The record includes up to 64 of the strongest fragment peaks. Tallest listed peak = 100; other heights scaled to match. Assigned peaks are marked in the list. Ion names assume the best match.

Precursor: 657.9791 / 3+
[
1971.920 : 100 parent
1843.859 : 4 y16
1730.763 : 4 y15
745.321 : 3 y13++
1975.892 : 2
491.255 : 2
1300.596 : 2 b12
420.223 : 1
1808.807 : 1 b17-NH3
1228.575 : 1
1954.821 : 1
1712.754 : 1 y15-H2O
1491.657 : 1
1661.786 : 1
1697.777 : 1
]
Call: GALQLPSYGLFDAGFSYK and a calcium ion in place of two protons (+37.947 Da), position not fixed by the fragments
Est. probability: 0.40
Other candidates: none of these (0.60)
Observed mass: 1970.915 Da

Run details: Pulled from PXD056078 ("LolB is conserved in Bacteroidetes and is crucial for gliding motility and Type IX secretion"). The specimen is from Flavobacterium johnsoniae. Digested with trypsin. These spectra were measured on timsTOF Pro.